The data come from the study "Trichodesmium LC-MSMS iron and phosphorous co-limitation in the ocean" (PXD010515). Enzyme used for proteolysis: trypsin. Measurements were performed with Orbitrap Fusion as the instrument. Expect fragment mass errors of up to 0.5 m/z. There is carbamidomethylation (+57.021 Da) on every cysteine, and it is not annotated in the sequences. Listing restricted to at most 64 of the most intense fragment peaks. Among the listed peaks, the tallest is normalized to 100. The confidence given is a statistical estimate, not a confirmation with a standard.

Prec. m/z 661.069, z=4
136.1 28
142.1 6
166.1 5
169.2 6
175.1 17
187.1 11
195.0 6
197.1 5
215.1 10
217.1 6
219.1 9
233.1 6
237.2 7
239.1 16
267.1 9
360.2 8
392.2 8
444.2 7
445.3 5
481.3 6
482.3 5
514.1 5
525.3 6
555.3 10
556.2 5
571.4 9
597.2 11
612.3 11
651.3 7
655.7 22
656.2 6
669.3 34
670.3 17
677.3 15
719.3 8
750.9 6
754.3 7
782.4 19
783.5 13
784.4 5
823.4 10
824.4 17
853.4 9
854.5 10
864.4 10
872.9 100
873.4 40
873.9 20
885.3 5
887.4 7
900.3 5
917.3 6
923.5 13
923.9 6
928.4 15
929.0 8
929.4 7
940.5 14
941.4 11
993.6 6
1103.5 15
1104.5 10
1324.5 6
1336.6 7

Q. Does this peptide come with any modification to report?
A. Modifications to report: none.

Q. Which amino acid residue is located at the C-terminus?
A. Arginine (R)

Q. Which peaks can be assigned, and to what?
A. 175.1 is y1, 525.3 is y4, 612.3 is y5, 669.3 is y6, 782.4 is y7, 392.2 is y7²⁺, 853.4 is y8, 940.5 is y9, 1103.5 is y10, 823.4 is y14²⁺, 215.1 is b2, 651.3 is y6-H2O, 923.5 is y9-NH3, 197.1 is b2-H2O, 360.2 is b3-H2O, 864.4 is b7-H2O, 187.1 is a2, 481.3 is a4, 854.5 is a7, 136.1 is immonium Y, 670.3 is y6 isotope, 941.4 is y9 isotope, 1104.5 is y10 isotope

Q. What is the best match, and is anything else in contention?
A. LTYMMLENHEYIYSAIGSHNVR
P(correct): 0.99

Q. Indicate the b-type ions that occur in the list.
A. b2.

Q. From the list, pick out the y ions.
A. y1, y4, y5, y6, y7, y8, y9, y10 and y14.

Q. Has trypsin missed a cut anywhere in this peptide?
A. Missed cleavages: none.

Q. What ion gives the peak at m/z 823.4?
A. m/z 823.4 is assigned as y14²⁺, that is, the last 14 residues (HEYIYSAIGSHNVR), charge 2+.